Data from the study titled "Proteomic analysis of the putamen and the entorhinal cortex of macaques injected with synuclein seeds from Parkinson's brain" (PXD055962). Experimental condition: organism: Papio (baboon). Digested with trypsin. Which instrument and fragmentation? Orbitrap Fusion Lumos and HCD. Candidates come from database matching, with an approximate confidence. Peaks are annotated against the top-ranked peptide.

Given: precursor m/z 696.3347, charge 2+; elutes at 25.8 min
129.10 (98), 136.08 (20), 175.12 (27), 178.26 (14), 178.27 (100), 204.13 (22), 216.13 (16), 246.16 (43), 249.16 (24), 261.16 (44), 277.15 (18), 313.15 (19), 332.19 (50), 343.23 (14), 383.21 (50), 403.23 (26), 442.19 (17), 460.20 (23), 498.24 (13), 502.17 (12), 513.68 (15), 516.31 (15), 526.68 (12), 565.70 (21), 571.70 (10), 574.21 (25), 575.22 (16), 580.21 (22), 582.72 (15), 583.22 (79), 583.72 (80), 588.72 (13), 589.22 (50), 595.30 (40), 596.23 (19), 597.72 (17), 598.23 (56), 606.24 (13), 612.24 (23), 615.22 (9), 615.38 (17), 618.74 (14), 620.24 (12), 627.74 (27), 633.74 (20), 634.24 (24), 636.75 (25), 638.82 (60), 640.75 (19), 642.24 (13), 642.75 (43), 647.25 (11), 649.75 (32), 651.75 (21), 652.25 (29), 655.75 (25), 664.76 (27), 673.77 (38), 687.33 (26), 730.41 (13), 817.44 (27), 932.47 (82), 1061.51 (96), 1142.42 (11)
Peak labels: 129.10 is y1-H2O; 1061.51 is y11; 932.47 is y10; 638.82 is y13²⁺; 332.19 is y4; 261.16 is y3; 595.30 is y12²⁺; 817.44 is y9; 403.23 is y5; 687.33 is prec-H2O²⁺; 460.20 is b4; 204.13 is y2; 313.15 is b3-H2O; 442.19 is b4-H2O; 615.38 is y7; 575.22 is b5; 516.31 is y6; 730.41 is y8
Assignment: DSKEDSDVLAAGGK - 0.99
Formula: C56H94N16O25
Precursor mass error: -2.0 ppm
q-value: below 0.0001
Measured neutral mass: 1390.655 Da
Residues the ladder does not order: G13-K14